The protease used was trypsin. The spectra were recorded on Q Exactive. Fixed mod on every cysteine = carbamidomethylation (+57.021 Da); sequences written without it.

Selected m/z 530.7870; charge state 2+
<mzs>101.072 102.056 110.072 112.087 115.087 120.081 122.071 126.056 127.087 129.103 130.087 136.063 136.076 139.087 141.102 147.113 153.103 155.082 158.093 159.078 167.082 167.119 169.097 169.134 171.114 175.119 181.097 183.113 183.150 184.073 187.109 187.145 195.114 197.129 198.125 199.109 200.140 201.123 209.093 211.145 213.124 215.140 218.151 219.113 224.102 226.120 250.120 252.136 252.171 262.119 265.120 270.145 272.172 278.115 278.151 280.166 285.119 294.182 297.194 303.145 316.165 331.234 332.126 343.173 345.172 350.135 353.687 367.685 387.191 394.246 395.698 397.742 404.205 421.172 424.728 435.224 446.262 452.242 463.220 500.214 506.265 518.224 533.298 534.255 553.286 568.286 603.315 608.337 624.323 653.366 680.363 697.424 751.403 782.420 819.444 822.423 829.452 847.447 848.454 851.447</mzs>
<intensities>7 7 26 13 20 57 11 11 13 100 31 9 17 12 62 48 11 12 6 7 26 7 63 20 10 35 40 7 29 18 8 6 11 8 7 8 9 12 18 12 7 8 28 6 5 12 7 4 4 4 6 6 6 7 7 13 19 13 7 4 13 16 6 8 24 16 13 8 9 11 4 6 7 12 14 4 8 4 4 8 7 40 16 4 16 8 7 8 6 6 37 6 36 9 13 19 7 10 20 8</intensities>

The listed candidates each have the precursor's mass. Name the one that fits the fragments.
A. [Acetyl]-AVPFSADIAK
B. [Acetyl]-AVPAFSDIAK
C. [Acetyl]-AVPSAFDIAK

[Acetyl]-AVPAFSDIAK, listed as B.

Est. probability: 99%
Peak annotations:
120.08 imm. F
129.10 y(1)-H2O
130.09 y(1)-NH3
147.11 y(1)
195.11 b(2)-H2O
200.14 y(2)-H2O
201.12 y(2)-NH3
213.12 b(2)
218.15 y(2)
316.17 internal-PAF
331.23 y(3)
332.13 internal-FSD-H2O
350.14 internal-FSD
387.19 internal-SDIA
421.17 internal-AFSD
424.73 y(8)++
446.26 y(4)
463.22 internal-FSDI
518.22 internal-PAFSD
533.30 y(5)
680.36 y(6)
751.40 y(7)
848.45 y(8)